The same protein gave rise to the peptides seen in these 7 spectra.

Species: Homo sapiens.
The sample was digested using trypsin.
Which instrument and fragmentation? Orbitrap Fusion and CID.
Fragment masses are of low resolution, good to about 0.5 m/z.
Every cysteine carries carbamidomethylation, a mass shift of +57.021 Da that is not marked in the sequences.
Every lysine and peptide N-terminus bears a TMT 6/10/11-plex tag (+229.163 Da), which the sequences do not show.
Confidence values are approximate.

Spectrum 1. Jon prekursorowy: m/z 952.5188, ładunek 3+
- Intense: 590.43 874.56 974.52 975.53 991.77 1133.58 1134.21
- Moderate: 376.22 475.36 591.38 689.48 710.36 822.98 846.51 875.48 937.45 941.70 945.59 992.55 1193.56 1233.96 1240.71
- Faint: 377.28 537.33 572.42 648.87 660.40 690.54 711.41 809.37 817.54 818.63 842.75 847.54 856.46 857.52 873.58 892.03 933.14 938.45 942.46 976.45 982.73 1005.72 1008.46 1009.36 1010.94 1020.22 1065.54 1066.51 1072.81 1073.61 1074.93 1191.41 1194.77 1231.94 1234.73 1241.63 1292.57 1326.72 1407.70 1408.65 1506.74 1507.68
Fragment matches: 376.22 [y1 +K], 475.36 [y2 +V], 590.43 [y3 +D], 689.48 [y4 +V], 817.54 [y5 +Q], 874.56 [y6 +G], 945.59 [y7 +A], 1073.61 [y8 +Q], 537.33 [y8^2], 941.70 [y16^2], 1005.72 [y17^2 +Q], 660.40 [b4], 846.51 [b6 +SV], 974.52 [b7 +Q], 1326.72 [b11], 892.03 [b15^2], 991.77 [b17^2 +QA], 1020.22 [b18^2 +G], 1133.58 [b20^2 +QV], 1240.71 [b22^2 +DV], 572.42 [y3-H2O], 856.46 [y6-H2O], 982.73 [b17-H2O^2], 377.28 [y1 isotope], 591.38 [y3 isotope], 690.54 [y4 isotope], 818.63 [y5 isotope], 847.54 [b6 isotope], 875.48 [y6 isotope], 975.53 [b7 isotope]
Ranked matches:
1. TTDLSVQPPSADLEVQAGQVDVK [confident]

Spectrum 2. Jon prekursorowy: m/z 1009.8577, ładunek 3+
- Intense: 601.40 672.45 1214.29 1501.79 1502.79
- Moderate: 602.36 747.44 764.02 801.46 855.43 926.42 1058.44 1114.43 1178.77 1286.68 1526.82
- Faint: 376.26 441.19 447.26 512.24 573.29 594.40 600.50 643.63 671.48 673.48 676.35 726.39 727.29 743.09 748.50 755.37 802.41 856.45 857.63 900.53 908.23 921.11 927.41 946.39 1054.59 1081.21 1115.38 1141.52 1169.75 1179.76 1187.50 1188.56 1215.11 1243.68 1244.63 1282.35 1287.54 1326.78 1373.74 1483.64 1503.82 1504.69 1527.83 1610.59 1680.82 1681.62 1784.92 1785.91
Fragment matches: 376.26 [y1 +K], 447.26 [y2 +A], 601.40 [y4 +PG], 672.45 [y5 +A], 801.46 [y6 +E], 900.53 [y7 +V], 1243.68 [y10 +EVD], 1526.82 [y13 +PSV], 764.02 [y13^2], 921.11 [y16^2 +VSQ], 676.35 [b4], 747.44 [b5 +A], 1058.44 [b8 +PDV], 1187.50 [b9 +E], 1286.68 [b10 +V], 1373.74 [b11 +S], 1501.79 [b12 +Q], 1784.92 [b15 +PSV], 1178.77 [b20^2], 1214.29 [b21^2 +A], 1326.78 [b24^2 +PGA], 1483.64 [b12-H2O], 1114.43 [b19^2 or y9], 602.36 [y4 isotope], 673.48 [y5 isotope], 748.50 [b5 isotope], 802.41 [y6 isotope], 1188.56 [b9 isotope], 1287.54 [b10 isotope], 1502.79 [b12 isotope], 1527.83 [y13 isotope]
Ranked matches:
1. TDVMAPDVEVSQPSVEVDVEAPGAK [confident]

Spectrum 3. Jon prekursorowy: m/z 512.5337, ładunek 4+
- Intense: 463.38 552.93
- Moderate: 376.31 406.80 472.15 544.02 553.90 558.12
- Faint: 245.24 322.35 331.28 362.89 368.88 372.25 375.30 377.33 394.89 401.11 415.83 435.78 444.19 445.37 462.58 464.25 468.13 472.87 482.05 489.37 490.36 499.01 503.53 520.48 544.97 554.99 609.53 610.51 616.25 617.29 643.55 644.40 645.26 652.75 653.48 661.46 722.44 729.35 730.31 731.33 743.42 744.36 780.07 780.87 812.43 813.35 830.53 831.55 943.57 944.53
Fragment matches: 376.31 [y1 +K], 489.37 [y2 +L], 245.24 [y2^2], 552.93 [y8^2], 609.53 [y9^2 +L], 644.40 [b4], 743.42 [b5 +V], 830.53 [b6 +S], 943.57 [b7 +L], 472.15 [b7^2], 780.07 [b13^2], 544.02 [y8-H2O^2], 812.43 [b6-H2O], 463.38 [b7-H2O^2], 377.33 [y1 isotope], 490.36 [y2 isotope], 645.26 [b4 isotope], 744.36 [b5 isotope], 813.35 [b6-H2O isotope], 831.55 [b6 isotope], 944.53 [b7 isotope]
Ranked matches:
1. VEADVSLPSMQGDLK [confident]

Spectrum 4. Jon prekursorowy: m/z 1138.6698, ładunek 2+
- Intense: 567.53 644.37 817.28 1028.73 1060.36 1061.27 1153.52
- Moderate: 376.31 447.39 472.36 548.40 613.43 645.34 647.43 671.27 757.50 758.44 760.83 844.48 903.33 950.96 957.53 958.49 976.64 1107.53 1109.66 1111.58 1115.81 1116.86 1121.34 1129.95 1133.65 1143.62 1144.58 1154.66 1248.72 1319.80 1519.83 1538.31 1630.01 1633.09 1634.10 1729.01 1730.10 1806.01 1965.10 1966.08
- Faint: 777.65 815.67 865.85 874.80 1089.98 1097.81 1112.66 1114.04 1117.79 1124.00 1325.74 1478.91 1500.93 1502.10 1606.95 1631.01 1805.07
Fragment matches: 376.31 [y1 +K], 447.39 [y2 +A], 548.40 [y3 +T], 647.43 [y4 +V], 1133.65 [y6 +KE], 1248.72 [y7 +D], 1319.80 [y8 +A], 1519.83 [y10 +SL], 760.83 [y10^2], 1633.09 [y11 +L], 817.28 [y11^2], 874.80 [y12^2 +D], 1805.07 [y13 +G], 903.33 [y13^2], 472.36 [b2 +LE], 644.37 [b4 +GD], 757.50 [b5 +L], 844.48 [b6 +S], 957.53 [b7 +L], 1028.73 [b8 +A], 1143.62 [b9 +D], 1500.93 [b10 +K], 1630.01 [b11 +E], 815.67 [b11^2], 1729.01 [b12 +V], 1115.81 [y6-H2O], 1129.95 [precursor-H2O^2], 645.34 [b4 isotope], 1144.58 [b9 isotope], 1502.10 [b10 isotope], 1631.01 [b11 isotope], 1634.10 [y11 isotope], 1730.10 [b12 isotope]
Ranked matches:
1. LEGDLSLADKEVTAK [confident]

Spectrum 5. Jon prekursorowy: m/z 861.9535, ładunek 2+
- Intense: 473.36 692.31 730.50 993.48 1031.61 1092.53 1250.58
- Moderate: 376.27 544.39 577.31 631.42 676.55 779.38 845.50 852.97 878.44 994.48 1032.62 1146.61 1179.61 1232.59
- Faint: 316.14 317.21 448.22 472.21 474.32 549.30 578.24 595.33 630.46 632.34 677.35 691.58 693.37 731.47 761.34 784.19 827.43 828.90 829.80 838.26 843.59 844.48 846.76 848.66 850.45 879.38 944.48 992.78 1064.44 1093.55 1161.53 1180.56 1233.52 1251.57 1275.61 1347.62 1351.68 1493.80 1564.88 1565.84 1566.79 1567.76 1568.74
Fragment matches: 376.27 [y1 +K], 473.36 [y2 +P], 544.39 [y3 +A], 631.42 [y4 +S], 730.50 [y5 +V], 845.50 [y6 +D], 944.48 [y7 +V], 1031.61 [y8 +S], 1146.61 [y9 +D], 1275.61 [y10 +E], 317.21 [b1 +S], 448.22 [b2 +M], 577.31 [b3 +E], 692.31 [b4 +D], 779.38 [b5 +S], 878.44 [b6 +V], 993.48 [b7 +D], 1092.53 [b8 +V], 1179.61 [b9 +S], 1250.58 [b10 +A], 1347.62 [b11 +P], 827.43 [y6-H2O], 761.34 [b5-H2O], 1161.53 [b9-H2O], 1232.59 [b10-H2O], 549.30 [a3], 850.45 [a6], 1064.44 [a8], 852.97 [precursor-H2O^2], 474.32 [y2 isotope], 578.24 [b3 isotope], 632.34 [y4 isotope], 693.37 [b4 isotope], 731.47 [y5 isotope], 879.38 [b6 isotope], 994.48 [b7 isotope], 1032.62 [y8 isotope], 1093.55 [b8 isotope], 1180.56 [b9 isotope], 1233.52 [b10-H2O isotope], 1251.57 [b10 isotope]
Ranked matches:
1. SMEDSVDVSAPK [confident]

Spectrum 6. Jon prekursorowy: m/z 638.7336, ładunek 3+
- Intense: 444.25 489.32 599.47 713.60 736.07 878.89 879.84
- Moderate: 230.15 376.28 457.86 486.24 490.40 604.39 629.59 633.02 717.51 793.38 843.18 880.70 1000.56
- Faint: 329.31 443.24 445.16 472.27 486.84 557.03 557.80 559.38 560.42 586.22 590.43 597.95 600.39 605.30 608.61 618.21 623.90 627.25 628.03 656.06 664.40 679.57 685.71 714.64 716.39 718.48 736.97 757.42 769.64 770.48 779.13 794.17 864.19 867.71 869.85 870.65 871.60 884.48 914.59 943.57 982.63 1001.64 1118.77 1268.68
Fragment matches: 376.28 [y1 +K], 489.32 [y2 +I], 604.39 [y3 +D], 717.51 [y4 +I], 943.57 [y6 +PE], 1000.56 [y7 +G], 679.57 [y8^2 +K], 736.07 [y9^2 +L], 793.38 [y10^2 +D], 329.31 [b1 +V], 444.25 [b2 +D], 914.59 [b4 +LK], 457.86 [b4^2], 486.24 [b5^2 +G], 599.47 [b7^2 +PE], 656.06 [b8^2 +I], 713.60 [b9^2 +D], 590.43 [b7-H2O^2], 633.02 [precursor-H2O^3], 445.16 [b2 isotope], 490.40 [y2 isotope], 605.30 [y3 isotope], 718.48 [y4 isotope], 1001.64 [y7 isotope]
Ranked matches:
1. VDLKGPEIDIK [confident]

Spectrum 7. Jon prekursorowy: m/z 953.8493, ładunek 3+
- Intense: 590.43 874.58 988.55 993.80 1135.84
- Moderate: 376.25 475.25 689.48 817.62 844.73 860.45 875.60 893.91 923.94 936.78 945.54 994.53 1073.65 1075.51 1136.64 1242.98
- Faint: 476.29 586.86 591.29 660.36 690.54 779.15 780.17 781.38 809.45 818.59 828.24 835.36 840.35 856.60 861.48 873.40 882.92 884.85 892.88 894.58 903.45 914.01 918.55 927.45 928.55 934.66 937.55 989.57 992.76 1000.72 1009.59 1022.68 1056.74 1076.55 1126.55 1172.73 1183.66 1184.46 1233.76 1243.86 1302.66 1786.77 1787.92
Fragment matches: 376.25 [y1 +K], 475.25 [y2 +V], 590.43 [y3 +D], 689.48 [y4 +V], 817.62 [y5 +Q], 874.58 [y6 +G], 945.54 [y7 +A], 1073.65 [y8 +Q], 892.88 [y15^2], 936.78 [y16^2 +S], 1000.72 [y17^2 +Q], 660.36 [b4], 860.45 [b6 +SI], 988.55 [b7 +Q], 1075.51 [b8 +S], 1786.77 [b15], 893.91 [b15^2], 993.80 [b17^2 +QA], 1135.84 [b20^2 +GQV], 1242.98 [b22^2 +DV], 856.60 [y6-H2O], 928.55 [y7-NH3], 1233.76 [b22-H2O^2], 844.73 [y14^2 or b14^2], 1172.73 [y9 or b9], 476.29 [y2 isotope], 591.29 [y3 isotope], 690.54 [y4 isotope], 818.59 [y5 isotope], 861.48 [b6 isotope], 875.60 [y6 isotope], 989.57 [b7 isotope], 1076.55 [b8 isotope], 1787.92 [b15 isotope]
Ranked matches:
1. TTDLSIQSPSADLEVQAGQVDVK [confident]

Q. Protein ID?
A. Protein AHNAK2 (AHNAK2, Q8IVF2).